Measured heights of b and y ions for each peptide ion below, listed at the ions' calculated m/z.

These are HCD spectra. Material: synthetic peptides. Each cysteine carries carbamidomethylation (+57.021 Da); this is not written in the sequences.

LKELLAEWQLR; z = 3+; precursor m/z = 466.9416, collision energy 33
175.119	26	y1
242.186	9	b2
288.203	37	y2
301.674	6	y4++
371.229	13	b3
416.262	66	y3
484.313	20	b4
597.397	13	b5
602.341	100	y4
643.367	2	y10++
668.434	10	b6
731.383	37	y5
797.477	7	b7
802.421	22	y6
915.505	2	y7

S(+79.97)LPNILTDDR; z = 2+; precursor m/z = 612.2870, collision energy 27
175.119	4	y1
281.090	2	b2
290.146	11	y2
405.173	3	y3
472.246	100	y8++
506.221	12	y4
528.788	3	y9++
605.269	2	b5
619.305	23	y5
732.389	8	y6
846.432	16	y7
943.484	22	y8

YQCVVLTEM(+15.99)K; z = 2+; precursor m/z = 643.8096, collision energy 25
147.113	2	y1
292.129	72	b2
294.148	8	y2
423.191	7	y3
452.160	26	b3
498.249	7	y8++
524.238	25	y4
551.228	11	b4
562.278	10	y9++
637.323	35	y5
650.297	8	b5
736.391	40	y6
763.381	4	b6
835.459	26	y7
864.428	1	b7
995.490	100	y8
1123.549	2	y9

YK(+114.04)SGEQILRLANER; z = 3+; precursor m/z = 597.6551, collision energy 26
136.074	6	immonium Y
175.119	2	y1
406.208	11	b2
493.241	3	b3
556.830	3	y9++
621.352	1	y10++
649.862	14	y11++
693.378	100	y12++
814.447	7	y13++

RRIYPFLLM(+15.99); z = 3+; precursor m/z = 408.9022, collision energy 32
166.053	81	y1
279.137	7	y2
295.182	14	b4++
343.708	21	b5++
417.243	100	b6++
473.785	58	b7++
530.327	8	b8++
833.478	25	b6
946.562	10	b7

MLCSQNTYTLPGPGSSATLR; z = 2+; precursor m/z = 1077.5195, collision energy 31
175.119	2	y1
245.132	3	b2
288.203	1	y2
389.251	2	y3
405.162	6	b3
460.288	1	y4
492.194	1	b4
547.320	1	y5
620.253	2	b5
734.296	2	b6
788.426	5	y8
835.344	2	b7
845.448	5	y9
942.500	100	y10
1055.584	12	y11
1099.455	1	b9
1156.632	13	y12
1319.695	8	y13
1420.743	4	y14
1534.786	3	y15